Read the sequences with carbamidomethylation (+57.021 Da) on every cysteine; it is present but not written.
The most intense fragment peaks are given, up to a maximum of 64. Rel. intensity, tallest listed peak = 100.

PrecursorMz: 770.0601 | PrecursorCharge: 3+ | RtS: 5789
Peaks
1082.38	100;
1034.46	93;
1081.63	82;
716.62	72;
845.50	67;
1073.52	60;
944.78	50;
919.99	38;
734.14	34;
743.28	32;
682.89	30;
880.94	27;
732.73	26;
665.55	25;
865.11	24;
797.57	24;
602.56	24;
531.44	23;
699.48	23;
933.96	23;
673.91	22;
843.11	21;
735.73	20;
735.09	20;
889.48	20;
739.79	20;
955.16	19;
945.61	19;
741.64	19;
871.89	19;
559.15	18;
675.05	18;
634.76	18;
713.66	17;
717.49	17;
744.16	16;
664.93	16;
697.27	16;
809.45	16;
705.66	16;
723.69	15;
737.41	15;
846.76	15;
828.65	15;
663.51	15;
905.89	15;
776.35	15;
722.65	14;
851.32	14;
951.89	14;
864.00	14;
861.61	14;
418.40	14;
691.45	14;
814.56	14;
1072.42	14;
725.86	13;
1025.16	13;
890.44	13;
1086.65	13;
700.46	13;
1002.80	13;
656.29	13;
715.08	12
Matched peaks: 418.40 (y4) | 531.44 (y5 +I) | 602.56 (y6 +A) | 716.62 (y7 +N) | 845.50 (y8 +E) | 944.78 (y9 +V) | 1073.52 (y10 +E) | 955.16 (y18++) | 1034.46 (y20++ +SA) | 743.28 (b8) | 682.89 (b13++) | 732.73 (b14++ +V) | 1081.63 (b21++) | 699.48 (y7-NH3) | 889.48 (b17++ or b9-NH3) | 700.46 (y7-NH3 13C) | 717.49 (y7 13C) | 744.16 (b8 13C) | 945.61 (y9 13C)
Peptide: QLSAAGSKYIDTEVENAIN[+0.9840]GVK
Probability correct: 90%
Elemental formula: C99H162N26O37
Monoisotopic mass: 2307.1594 Da
Matched intensity: 44%
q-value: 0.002

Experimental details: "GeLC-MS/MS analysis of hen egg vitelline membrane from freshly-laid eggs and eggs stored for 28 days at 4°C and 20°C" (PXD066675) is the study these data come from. Sample origin: Gallus gallus. Recorded for this sample: strain: Lohmann Tradition laying hens; material: egg vitelline membrane; time: 28 days storage; treatment: storage at 20 °C. The peptides come from proteins digested with trypsin. Source instrument: LTQ Orbitrap Velos. MS2 resolution: low (0.5 m/z tolerance).